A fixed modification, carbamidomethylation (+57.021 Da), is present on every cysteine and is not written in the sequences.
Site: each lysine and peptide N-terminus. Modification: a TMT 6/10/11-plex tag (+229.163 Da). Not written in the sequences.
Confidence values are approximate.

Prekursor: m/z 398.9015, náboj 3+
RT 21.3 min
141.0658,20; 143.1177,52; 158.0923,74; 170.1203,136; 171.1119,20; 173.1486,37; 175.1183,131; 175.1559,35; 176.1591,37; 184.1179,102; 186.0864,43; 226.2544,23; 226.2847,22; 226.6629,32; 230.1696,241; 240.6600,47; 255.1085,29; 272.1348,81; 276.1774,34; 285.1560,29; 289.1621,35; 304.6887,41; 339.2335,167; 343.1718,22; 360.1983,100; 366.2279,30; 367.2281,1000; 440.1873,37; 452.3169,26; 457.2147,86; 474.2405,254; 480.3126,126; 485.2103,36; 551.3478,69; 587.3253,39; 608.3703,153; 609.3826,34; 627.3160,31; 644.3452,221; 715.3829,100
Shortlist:
  HIAGLNANR - 99%
Precursor mass error: -0.4 ppm; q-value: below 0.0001; From protein: S1 RNA-binding domain-containing protein 1 (SRBD1, Q8N5C6); Protein positions: 720-728; Order not shown by the fragments: none
Marked peaks: 143.12: GL-CO internal; 158.09: y(1)-NH3; 171.11: GL internal; 175.12: y(1); 184.12: b(1)++; 186.09: NA internal; 230.17: tag ion; 240.66: b(2)++; 272.13: y(2)-NH3; 276.18: b(3)++; 285.16: GLN internal; 289.16: y(2); 304.69: b(4)++; 339.23: a(1); 343.17: y(3)-NH3; 360.20: y(3); 367.23: b(1); 452.32: a(2); 457.21: y(4)-NH3; 474.24: y(4); 480.31: b(2); 551.35: b(3); 587.33: y(5); 608.37: b(4); 627.32: y(6)-NH3; 644.35: y(6); 715.38: y(7)

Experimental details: The biological material was derived from Homo sapiens. Experimental condition: strain: SaOS-2; material: osteosarcoma cells; tmt mix: MST4 overexpression and empty vector control, three replicates each. The peptides come from proteins digested with trypsin. Acquisition: HCD on Orbitrap Fusion.